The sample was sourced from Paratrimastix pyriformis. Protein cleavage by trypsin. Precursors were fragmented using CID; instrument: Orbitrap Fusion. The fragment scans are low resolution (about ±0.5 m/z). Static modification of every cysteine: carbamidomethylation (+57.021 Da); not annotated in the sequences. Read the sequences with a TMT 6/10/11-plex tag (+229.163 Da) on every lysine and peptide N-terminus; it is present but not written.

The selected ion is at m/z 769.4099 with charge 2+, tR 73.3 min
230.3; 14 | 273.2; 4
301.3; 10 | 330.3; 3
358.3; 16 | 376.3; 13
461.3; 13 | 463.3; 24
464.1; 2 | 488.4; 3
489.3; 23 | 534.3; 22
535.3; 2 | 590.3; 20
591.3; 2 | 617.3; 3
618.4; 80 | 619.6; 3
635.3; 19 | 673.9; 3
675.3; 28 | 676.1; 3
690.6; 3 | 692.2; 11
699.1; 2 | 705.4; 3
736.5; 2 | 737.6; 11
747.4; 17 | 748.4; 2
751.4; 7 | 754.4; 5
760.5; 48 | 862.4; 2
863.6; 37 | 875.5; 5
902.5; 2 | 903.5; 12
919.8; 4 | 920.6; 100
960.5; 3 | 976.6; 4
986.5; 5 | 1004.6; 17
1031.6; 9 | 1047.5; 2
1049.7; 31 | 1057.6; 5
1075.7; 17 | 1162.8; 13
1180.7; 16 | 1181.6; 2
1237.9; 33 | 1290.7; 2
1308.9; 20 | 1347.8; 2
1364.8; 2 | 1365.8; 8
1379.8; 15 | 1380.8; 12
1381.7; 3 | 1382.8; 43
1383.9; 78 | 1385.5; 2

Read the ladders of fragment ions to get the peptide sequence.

The precursor appears at m/z 769.4099 with charge 2+; its neutral mass is 1536.805 Da.

Take water plus a proton (19.018) as the start and read the y series from the C-terminus:
y1 376.3: +357.3 = K(+229.16)
y2 463.3: +87.0 = S
y3 534.3: +71.0 = A
y4 635.3: +101.0 = T
y6 863.6: +228.3 = a gap that could be D + L/I, or E + V, or M + P, or N + N
y7 920.6: +57.0 = G
y8 1049.7: +129.1 = E
y9 1180.7: +131.0 = M
y10 1237.9: +57.2 = G
From: last y ion; to: whole peptide (MH+); difference: 299.9 = A with the terminal +229.16

b series | from N-terminus | start H+ (1.007):
b1 301.3: +300.3 = A with the terminal +229.16
b2 358.3: +57.0 = G
b3 489.3: +131.0 = M
b4 618.4: +129.1 = E
b5 675.3: +56.9 = G
b7 903.5: +228.2 = a gap that could be D + L/I, or E + V, or M + P, or N + N
b8 1004.6: +101.1 = T
b9 1075.7: +71.1 = A
MH+ less water exceeds the last b ion by 444.1, corresponding to a gap that could be K(+229.16) + S

These steps get as far as AGMEG[228.2]TASK, leaving the gaps open.

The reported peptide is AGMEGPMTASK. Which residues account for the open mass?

PM weighs 228.093, for the gap of 228.2.
The peptide's calculated mass is 1536.805 Da.

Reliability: 99%
Annotated peaks:
273.2  a1
301.3  b1
330.3  a2
358.3  b2
376.3  y1
461.3  a3
463.3  y2
464.1  y2 isotope
489.3  b3
534.3  y3
535.3  y3 isotope
590.3  a4
617.3  y4-H2O
618.4  b4
635.3  y4
675.3  b5
676.1  b5 isotope
754.4  b6-H2O
760.5  p-H2O++
863.6  y6
875.5  a7
902.5  y7-H2O
903.5  b7
920.6  y7
976.6  a8
986.5  b8-H2O
1004.6  b8
1031.6  y8-H2O
1047.5  a9
1049.7  y8
1057.6  b9-H2O
1075.7  b9
1162.8  b10 or y9-H2O
1180.7  y9
1181.6  y9 isotope
1237.9  y10